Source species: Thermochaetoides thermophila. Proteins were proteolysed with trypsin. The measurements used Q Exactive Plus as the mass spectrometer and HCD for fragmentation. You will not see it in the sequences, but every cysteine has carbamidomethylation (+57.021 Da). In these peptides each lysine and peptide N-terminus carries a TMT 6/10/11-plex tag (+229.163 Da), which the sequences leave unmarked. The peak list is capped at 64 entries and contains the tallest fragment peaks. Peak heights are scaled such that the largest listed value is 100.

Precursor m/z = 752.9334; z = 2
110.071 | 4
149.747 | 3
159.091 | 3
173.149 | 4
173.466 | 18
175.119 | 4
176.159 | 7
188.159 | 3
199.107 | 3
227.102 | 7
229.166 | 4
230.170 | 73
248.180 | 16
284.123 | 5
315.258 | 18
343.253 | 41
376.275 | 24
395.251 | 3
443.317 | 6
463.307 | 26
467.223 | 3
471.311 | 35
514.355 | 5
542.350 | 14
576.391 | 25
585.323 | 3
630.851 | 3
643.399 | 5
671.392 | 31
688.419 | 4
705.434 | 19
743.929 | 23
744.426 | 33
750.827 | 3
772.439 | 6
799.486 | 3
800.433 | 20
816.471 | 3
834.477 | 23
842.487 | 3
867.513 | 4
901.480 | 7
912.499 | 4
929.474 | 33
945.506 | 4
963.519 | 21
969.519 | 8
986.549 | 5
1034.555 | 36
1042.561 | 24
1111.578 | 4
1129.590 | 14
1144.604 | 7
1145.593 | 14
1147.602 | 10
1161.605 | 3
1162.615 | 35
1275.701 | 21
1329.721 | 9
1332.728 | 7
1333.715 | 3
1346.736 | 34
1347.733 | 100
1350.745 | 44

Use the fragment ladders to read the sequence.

Precursor m/z 752.9334 at 2+ works out to 1503.852 Da neutral mass.

Reading from the C-terminal end, the y series starts at water plus a proton (19.018):
y1 376.275: +357.257 = K(+229.16)
y2 463.307: +87.032 = S
y3 576.391: +113.084 = L/I
y4 705.434: +129.043 = E
y5 834.477: +129.043 = E
y6 963.519: +129.042 = E
y7 1034.555: +71.036 = A
y8 1162.615: +128.060 = Q
What remains between the final y ion and the whole peptide (MH+)? 342.24 = L/I with the terminal +229.16

For the b series, read from the N-terminus and start from a proton (1.007):
b1 343.253: +342.246 = L/I with the terminal +229.16
b2 471.311: +128.058 = Q
b3 542.350: +71.039 = A
b4 671.392: +129.042 = E
b5 800.433: +129.041 = E
b6 929.474: +129.041 = E
b7 1042.561: +113.087 = L/I
b8 1129.590: +87.029 = S
(MH+ - H2O) less the final b ion: 357.26 = K(+229.16)

Answer: the peptide is LQAEEELSK, with calculated mass 1503.855 Da. The mass differences alone cannot distinguish L from I.

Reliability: 0.99
Assigned peaks:
230.170 whole tag
343.253 b_1
1034.555 y_7
1162.615 y_8
471.311 b_2
744.426 precursor-NH3^2
929.474 b_6
671.392 b_4
463.307 y_2
576.391 y_3
376.275 y_1
1042.561 b_7
834.477 y_5
743.929 precursor-H2O^2
963.519 y_6
800.433 b_5
705.434 y_4
315.258 a_1
542.350 b_3
1129.590 b_8
1145.593 y_8-NH3
1144.604 y_8-H2O
901.480 a_6
772.439 a_5
443.317 a_2
643.399 a_4
514.355 a_3
945.506 y_6-H2O
1111.578 b_8-H2O
816.471 y_5-H2O